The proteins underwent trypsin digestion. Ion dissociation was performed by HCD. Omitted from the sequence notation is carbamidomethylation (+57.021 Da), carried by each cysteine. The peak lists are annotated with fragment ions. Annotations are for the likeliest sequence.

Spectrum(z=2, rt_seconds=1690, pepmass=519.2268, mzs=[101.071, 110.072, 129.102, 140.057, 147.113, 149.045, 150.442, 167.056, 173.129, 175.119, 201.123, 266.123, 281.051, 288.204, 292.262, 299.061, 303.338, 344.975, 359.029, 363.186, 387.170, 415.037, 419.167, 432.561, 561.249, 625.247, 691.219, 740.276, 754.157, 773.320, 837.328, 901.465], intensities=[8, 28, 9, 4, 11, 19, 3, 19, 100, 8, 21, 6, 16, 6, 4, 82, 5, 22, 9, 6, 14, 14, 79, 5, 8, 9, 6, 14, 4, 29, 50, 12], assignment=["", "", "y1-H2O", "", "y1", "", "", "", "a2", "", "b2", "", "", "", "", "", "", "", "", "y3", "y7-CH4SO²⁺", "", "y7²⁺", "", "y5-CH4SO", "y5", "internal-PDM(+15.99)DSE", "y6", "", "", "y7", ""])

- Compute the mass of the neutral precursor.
  1036.439 Da, where the mass equals 2 times (m/z − 1.00728).

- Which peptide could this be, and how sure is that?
  TVPDM(+15.99)DSEK, probability 99%

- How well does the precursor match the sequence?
  The calculated m/z equals 519.2264; accordingly, the error equals +0.7 ppm.

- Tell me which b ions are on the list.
  b2.

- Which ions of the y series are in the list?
  y1, y3, y5, y6 and y7.